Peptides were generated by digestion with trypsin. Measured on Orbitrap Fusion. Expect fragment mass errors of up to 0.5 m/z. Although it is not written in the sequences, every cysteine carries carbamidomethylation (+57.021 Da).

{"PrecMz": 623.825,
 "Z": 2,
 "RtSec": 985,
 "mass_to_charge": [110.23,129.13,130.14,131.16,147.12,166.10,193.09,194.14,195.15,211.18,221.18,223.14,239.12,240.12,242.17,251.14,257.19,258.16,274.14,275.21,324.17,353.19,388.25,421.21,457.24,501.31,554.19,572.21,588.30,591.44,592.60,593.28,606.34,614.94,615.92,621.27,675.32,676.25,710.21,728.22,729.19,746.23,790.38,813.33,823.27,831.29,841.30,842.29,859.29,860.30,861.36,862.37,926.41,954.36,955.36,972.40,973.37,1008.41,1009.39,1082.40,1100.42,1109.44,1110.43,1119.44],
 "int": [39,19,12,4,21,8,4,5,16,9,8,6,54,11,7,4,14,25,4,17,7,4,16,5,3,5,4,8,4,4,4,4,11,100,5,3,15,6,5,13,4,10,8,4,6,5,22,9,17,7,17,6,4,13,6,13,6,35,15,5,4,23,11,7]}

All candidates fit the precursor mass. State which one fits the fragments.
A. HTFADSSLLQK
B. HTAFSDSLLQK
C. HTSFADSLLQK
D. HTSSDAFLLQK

The answer is HTFADSSLLQK, option A. Compare the matched b and y ions: 17 for A, 14 for B, 12 for C and 11 for D.

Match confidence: very high, 99%
Peak annotations: 147.12 is y1, 211.18 is a2, 239.12 is b2, 258.16 is y2-NH3, 275.21 is y2, 388.25 is y3, 457.24 is b4, 501.31 is y4, 554.19 is b5-H2O, 572.21 is b5, 588.30 is y5, 614.94 is p-H2O²⁺, 675.32 is y6, 676.25 is y6 M+1, 728.22 is b7-H2O, 729.19 is b7-H2O M+1, 746.23 is b7, 790.38 is y7, 831.29 is a8, 841.30 is b8-H2O, 842.29 is b8-H2O M+1, 859.29 is b8, 860.30 is b8 M+1, 861.36 is y8, 862.37 is y8 M+1, 954.36 is b9-H2O, 955.36 is b9-H2O M+1, 972.40 is b9, 973.37 is b9 M+1, 1008.41 is y9, 1009.39 is y9 M+1, 1082.40 is b10-H2O, 1100.42 is b10, 1109.44 is y10, 1110.43 is y10 M+1